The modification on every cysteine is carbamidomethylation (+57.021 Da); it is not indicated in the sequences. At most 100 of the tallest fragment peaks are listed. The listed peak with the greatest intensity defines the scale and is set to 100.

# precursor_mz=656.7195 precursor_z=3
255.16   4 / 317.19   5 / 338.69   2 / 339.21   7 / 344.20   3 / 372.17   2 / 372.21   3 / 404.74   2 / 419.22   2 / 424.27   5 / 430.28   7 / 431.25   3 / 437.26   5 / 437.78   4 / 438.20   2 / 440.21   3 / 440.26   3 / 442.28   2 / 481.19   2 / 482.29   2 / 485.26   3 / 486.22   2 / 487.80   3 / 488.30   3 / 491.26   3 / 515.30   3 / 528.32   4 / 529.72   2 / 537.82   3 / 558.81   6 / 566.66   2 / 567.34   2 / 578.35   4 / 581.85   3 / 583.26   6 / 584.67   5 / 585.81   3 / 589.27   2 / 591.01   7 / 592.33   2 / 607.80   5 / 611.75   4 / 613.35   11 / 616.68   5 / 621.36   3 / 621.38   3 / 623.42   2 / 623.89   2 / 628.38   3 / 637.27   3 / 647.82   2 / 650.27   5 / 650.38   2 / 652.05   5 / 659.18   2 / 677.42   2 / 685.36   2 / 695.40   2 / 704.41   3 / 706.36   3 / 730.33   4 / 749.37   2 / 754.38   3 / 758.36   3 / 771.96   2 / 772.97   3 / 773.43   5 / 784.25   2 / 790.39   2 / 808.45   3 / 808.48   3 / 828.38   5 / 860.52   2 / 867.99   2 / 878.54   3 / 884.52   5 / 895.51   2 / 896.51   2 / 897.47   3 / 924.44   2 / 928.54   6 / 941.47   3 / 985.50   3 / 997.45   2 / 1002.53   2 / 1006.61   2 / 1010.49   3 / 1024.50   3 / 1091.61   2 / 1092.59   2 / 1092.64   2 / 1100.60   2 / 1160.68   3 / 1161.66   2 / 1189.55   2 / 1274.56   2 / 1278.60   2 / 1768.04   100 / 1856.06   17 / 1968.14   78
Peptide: LSPQVRPVPVSLQHLAAR
Estimated confidence: very strong, 99%
Lower-ranked matches: none found
Modified residues: none
Chemical formula: C88H150N28O23
Monoisotopic mass: 1967.1429 Da
Matched intensity: 45%
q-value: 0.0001
Specificity: one end was not made by the enzyme
Residues whose order the peaks leave open: L1-S2, P3-Q4, V5-V8, L15-R18
Labelled peaks:
m/z 404.74: y7++
m/z 430.28: y4
m/z 487.80: b9++
m/z 528.32: b10-H2O++
m/z 567.34: y5
m/z 578.35: internal PQVRP
m/z 628.38: b12-H2O++
m/z 695.40: y6
m/z 771.96: y14++
m/z 808.48: y7
m/z 860.52: b8-NH3
m/z 884.52: y16++
m/z 895.51: y8
m/z 896.51: y8 M+1
m/z 1091.61: y10
m/z 1160.68: b11
m/z 1768.04: y16
m/z 1968.14: parent

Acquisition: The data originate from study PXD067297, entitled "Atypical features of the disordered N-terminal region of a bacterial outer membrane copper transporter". Species sampled: Caulobacter vibrioides NA1000. Enzymatic digestion was performed using trypsin. Spectrometer: timsTOF Pro.